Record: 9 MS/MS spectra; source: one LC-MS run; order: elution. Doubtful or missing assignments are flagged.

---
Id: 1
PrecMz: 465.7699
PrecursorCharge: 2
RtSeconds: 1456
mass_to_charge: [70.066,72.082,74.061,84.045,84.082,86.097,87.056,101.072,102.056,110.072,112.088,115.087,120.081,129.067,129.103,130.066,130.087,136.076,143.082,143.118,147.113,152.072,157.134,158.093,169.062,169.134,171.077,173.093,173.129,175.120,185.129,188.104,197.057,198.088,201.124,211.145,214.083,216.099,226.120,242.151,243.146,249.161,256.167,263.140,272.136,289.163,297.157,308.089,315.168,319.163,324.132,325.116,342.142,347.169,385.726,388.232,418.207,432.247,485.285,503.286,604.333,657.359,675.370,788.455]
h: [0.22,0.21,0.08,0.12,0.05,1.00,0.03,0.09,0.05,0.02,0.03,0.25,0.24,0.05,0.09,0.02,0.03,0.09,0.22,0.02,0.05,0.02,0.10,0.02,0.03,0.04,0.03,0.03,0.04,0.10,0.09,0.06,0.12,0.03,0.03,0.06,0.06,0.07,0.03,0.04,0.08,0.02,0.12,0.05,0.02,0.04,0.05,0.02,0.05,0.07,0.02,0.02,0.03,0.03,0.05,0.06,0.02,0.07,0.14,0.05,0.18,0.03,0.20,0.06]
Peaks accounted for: 74.061 Imm-T, 84.082 Imm-K-NH3, 86.097 Imm-L/I, 115.087 a(2), 129.103 y(1)-H2O, 130.087 y(1)-NH3, 143.082 b(2), 147.113 y(1), 157.134 AL-CO internal, 173.093 AT internal, 185.129 AL internal, 242.151 ALG internal, 256.167 b(3), 319.163 y(3), 385.726 y(8)-H2O²⁺, 432.247 y(4), 503.286 y(5), 604.333 y(6), 657.359 y(7)-H2O, 675.370 y(7), 788.455 y(8)
Candidate: AALATALGDK
Reliability: secure
Molecular formula: C40H71N11O14
Precursor error: +7.6 ppm
Backbone bonds with an ion: 7 of 9
Taxon: Homo sapiens
Observed mass: 929.525 Da

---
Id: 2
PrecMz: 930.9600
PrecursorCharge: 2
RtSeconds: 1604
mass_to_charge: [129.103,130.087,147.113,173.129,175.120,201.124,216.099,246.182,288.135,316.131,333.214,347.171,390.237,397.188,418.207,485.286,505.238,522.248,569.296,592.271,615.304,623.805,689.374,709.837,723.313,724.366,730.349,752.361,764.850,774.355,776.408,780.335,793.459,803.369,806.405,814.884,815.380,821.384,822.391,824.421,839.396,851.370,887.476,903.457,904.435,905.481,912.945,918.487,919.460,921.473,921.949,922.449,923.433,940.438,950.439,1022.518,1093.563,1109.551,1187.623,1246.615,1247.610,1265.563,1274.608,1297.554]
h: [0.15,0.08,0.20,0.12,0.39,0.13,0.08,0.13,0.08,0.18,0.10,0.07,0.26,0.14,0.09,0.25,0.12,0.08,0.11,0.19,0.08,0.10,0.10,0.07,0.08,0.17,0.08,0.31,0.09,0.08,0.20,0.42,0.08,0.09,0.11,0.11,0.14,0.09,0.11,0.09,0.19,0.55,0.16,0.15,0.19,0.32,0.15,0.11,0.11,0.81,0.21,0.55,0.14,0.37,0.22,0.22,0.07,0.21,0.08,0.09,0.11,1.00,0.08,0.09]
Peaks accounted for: no ion series assigned
Candidate: not identified
Observed mass: 1859.905 Da

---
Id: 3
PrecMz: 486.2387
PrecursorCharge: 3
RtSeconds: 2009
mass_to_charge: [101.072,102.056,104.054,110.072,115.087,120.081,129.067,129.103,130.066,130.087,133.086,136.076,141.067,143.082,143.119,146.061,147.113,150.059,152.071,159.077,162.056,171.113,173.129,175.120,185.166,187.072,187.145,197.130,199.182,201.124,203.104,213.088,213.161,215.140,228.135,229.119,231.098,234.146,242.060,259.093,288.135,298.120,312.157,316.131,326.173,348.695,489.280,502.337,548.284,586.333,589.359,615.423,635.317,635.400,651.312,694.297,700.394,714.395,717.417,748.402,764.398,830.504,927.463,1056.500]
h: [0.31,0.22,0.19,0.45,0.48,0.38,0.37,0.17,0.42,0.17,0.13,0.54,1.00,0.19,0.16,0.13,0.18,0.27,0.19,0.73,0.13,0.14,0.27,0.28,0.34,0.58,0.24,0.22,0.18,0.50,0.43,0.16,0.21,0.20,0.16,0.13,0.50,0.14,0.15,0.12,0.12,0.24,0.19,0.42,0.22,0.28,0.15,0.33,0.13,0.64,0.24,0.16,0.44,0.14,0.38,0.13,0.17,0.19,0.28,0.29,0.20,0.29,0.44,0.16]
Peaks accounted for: 102.056 Imm-E, 110.072 Imm-H, 129.103 y(1)-H2O, 130.087 y(1)-NH3, 136.076 Imm-Y, 147.113 y(1), 159.077 a(2), 187.072 b(2), 651.312 y(5), 764.398 y(6), 927.463 y(7), 1056.500 y(8)
Candidate: ADLTEYLSTH[+15.9949]YK
Reliability: outside chance
Observed mass: 1455.694 Da

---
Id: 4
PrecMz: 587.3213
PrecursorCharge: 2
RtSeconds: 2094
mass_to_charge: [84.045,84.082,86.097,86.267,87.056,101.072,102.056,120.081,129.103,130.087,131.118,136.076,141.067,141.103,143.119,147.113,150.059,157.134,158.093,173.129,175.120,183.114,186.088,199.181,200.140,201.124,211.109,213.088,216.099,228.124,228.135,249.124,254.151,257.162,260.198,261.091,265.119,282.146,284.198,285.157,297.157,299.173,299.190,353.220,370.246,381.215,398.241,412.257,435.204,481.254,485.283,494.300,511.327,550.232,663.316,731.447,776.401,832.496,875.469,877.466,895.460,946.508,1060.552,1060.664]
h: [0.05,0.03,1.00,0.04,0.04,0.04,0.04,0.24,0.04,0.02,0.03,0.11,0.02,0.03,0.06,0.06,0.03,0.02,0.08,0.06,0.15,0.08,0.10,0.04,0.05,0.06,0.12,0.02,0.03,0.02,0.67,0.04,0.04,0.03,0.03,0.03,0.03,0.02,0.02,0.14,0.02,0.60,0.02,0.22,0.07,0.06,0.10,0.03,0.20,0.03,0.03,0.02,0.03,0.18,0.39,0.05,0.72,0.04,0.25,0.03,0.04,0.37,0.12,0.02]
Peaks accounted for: 84.045 Imm-E-H2O, 86.097 Imm-L/I, 87.056 Imm-N, 102.056 Imm-E, 158.093 y(1)-NH3, 175.120 y(1), 186.088 NA internal, 200.140 a(2), 211.109 b(2)-NH3, 228.135 b(2), 261.091 ME internal, 282.146 b(3)-NH3, 284.198 AVL internal, 285.157 NAV internal, 299.173 b(3), 370.246 a(4), 381.215 b(4)-NH3, 398.241 b(4), 435.204 y(3), 494.300 b(5)-NH3, 511.327 b(5), 550.232 y(4), 663.316 y(5), 776.401 y(6), 875.469 y(7), 946.508 y(8), 1060.552 y(9)
Candidate: INAVLIDMER
Reliability: secure
Molecular formula: C50H88N14O16S
Precursor error: +4.9 ppm
Backbone bonds with an ion: 8 of 9
Taxon: Homo sapiens
Observed mass: 1172.628 Da

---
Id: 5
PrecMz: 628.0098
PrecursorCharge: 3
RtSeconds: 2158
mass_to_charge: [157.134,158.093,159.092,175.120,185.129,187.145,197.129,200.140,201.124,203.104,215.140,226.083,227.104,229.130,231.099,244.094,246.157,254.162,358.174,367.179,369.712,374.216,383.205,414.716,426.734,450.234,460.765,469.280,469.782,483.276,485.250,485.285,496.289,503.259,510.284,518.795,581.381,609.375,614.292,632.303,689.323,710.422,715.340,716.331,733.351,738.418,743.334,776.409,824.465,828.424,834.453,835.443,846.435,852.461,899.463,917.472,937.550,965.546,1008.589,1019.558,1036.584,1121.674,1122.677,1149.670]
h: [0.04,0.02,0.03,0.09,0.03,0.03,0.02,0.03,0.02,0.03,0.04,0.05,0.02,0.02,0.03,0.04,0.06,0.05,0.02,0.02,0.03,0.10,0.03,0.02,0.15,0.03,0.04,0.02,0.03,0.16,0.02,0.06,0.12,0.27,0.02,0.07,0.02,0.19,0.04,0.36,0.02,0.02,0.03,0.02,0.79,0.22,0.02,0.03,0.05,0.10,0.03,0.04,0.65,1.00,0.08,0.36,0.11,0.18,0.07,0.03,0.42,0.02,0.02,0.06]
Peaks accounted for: no ion series assigned
Candidate: no confident match
Observed mass: 1881.008 Da

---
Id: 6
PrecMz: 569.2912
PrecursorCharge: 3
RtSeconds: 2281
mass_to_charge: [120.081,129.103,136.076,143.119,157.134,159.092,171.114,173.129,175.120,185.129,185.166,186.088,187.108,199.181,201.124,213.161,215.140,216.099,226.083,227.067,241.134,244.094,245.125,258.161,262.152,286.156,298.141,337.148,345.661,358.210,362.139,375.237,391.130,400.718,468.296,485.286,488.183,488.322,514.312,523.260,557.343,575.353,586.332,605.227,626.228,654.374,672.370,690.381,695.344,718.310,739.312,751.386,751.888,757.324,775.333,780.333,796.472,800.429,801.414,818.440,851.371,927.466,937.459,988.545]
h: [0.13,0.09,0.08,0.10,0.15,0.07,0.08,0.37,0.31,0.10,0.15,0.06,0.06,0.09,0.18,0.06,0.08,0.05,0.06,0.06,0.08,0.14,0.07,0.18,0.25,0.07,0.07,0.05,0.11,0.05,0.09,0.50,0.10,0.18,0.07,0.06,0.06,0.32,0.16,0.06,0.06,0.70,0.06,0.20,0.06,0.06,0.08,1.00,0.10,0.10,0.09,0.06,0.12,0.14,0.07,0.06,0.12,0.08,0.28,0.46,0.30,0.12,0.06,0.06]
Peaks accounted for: 143.119 IG-CO internal, 171.114 IG internal, 173.129 SL-CO internal, 175.120 y(1), 187.108 a(2), 201.124 SL internal, 216.099 EN-CO internal, 226.083 EN-H2O internal, 244.094 EN internal, 245.125 y(2)-NH3, 262.152 y(2), 298.141 b(3)-CH4SO, 358.210 y(3)-NH3, 362.139 b(3), 375.237 y(3), 391.130 M[+15.9949]EN internal, 400.718 y(7)-H2O²⁺, 488.322 y(4), 557.343 y(5)-H2O, 575.353 y(5), 605.227 b(5), 672.370 y(6)-H2O, 690.381 y(6), 718.310 b(6), 757.324 b(7)-H2O, 775.333 b(7), 800.429 y(7)-H2O, 801.414 y(7)-NH3, 818.440 y(7), 988.545 y(9)
Candidate: TP[+15.9949]M[+15.9949]ENIGLQDSLLSR
Reliability: favoured
Observed mass: 1704.852 Da

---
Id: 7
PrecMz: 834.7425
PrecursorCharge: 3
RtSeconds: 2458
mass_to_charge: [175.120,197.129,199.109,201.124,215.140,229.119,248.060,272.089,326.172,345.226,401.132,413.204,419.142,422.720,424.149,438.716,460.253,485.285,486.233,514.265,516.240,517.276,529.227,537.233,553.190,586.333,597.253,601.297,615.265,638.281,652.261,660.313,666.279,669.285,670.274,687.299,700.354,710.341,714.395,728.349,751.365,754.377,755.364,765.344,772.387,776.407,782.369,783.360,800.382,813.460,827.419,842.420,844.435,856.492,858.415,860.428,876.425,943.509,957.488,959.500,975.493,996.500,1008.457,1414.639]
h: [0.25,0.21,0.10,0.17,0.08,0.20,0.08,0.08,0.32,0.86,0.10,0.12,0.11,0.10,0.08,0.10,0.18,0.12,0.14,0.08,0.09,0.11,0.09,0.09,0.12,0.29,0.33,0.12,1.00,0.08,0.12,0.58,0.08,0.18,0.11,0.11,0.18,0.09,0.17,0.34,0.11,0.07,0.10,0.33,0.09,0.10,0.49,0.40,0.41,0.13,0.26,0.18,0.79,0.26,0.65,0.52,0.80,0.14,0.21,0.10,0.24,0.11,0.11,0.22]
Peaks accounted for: 175.120 y(1), 197.129 PV internal, 199.109 PT internal, 201.124 a(2), 215.140 TI internal, 229.119 b(2), 326.172 PVE internal, 345.226 y(3), 413.204 PVES internal, 419.142 ESSD internal, 438.716 y(7)²⁺, 460.253 y(4), 529.227 b(5), 615.265 PVESSD internal, 660.313 y(5)-H2O, 669.285 b(7)-H2O, 670.274 b(7)-NH3, 687.299 b(7), 772.387 a(8), 782.369 b(8)-H2O, 783.360 b(8)-NH3, 800.382 b(8), 858.415 y(7)-H2O, 876.425 y(7), 957.488 y(8)-H2O, 975.493 y(8), 996.500 b(10), 1414.639 b(14)
Candidate: VENGEGTIPVESSDIVPTW[+31.9898]DGIR
Reliability: probable
Molecular formula: C107H168N28O41
Precursor error: +5.4 ppm
Backbone bonds with an ion: 11 of 22
Taxon: Homo sapiens
Observed mass: 2501.206 Da

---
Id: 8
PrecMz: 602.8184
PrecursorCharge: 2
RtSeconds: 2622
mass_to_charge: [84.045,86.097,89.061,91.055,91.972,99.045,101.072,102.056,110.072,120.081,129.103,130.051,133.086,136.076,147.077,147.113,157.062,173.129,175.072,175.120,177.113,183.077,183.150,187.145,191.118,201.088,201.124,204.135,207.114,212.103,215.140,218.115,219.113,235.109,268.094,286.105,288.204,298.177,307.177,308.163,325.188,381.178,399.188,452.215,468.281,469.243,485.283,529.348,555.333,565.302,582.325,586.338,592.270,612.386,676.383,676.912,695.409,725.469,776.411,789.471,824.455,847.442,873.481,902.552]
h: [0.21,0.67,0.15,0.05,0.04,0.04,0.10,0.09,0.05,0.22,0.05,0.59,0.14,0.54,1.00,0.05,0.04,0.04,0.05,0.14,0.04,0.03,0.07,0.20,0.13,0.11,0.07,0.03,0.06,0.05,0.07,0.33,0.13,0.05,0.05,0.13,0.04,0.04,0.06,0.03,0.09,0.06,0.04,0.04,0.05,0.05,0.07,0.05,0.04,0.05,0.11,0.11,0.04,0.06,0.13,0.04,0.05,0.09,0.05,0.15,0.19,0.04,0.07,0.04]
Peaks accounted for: 84.045 Imm-E-H2O, 86.097 Imm-L/I, 101.072 Imm-Q, 102.056 Imm-E, 130.051 y(1)-NH3, 136.076 Imm-Y, 147.077 y(1), 173.129 IS-CO internal, 201.088 y(2)-NH3, 201.124 IS internal, 207.114 YA-CO internal, 212.103 b(2), 218.115 y(2), 235.109 YA internal, 298.177 PIS internal, 307.177 b(3)-H2O, 308.163 b(3)-NH3, 325.188 b(3), 381.178 y(3), 452.215 b(5)-NH3, 468.281 PISGL internal, 469.243 b(5), 565.302 b(6)-NH3, 582.325 b(6), 695.409 b(7), 824.455 b(8)
Candidate: NPISGLLEYAQ
Reliability: secure
Molecular formula: C54H85N13O18
Precursor error: +7.2 ppm
Backbone bonds with an ion: 8 of 10
Taxon: Homo sapiens
Observed mass: 1203.622 Da

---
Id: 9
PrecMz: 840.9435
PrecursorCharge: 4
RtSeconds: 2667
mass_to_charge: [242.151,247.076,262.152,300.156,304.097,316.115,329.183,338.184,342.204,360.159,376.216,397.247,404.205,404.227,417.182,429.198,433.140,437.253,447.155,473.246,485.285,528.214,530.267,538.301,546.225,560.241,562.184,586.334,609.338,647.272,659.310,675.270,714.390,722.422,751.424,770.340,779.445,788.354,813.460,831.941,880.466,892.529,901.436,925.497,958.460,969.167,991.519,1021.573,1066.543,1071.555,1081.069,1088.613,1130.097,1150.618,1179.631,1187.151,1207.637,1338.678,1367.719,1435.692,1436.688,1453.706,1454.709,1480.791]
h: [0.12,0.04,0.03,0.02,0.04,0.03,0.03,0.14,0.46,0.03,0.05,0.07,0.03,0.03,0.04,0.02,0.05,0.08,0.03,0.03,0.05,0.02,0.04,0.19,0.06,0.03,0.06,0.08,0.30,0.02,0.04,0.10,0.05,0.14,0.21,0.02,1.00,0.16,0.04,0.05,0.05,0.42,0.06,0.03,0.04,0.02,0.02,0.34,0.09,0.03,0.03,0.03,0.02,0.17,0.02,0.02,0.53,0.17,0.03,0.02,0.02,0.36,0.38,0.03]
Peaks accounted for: 242.151 b(2), 329.183 b(3), 376.216 y(6)²⁺, 404.227 y(3), 751.424 y(6), 880.466 y(7), 1066.543 y(8), 1071.555 y(18)-H2O²⁺, 1130.097 y(19)²⁺, 1179.631 y(9), 1367.719 y(11), 1480.791 y(12)
Candidate: LQSQMSGQQLVEQSHVVLSTLWEPHITQR selected as M+1
Reliability: probable
Molecular formula: C146H235N43O46S
Backbone bonds with an ion: 10 of 28
Taxon: Homo sapiens
Observed mass: 3359.745 Da (M+1 peak)

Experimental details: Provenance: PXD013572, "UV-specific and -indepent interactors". This sample is of Homo sapiens origin. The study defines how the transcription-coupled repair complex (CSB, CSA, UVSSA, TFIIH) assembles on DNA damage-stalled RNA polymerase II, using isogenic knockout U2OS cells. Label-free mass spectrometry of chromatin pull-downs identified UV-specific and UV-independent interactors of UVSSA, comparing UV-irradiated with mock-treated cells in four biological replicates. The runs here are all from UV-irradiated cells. Sample conditions: strain: U2OS Flp-In/T-REx; material: cells, chromatin-enriched fraction; treatment: UV-C irradiation; dose: 20 J/m2; time: 1 h after UV; medium: DMEM with 10% fetal bovine serum. Proteolysis was carried out with trypsin. Recorded with HCD fragmentation (instrument: Q Exactive).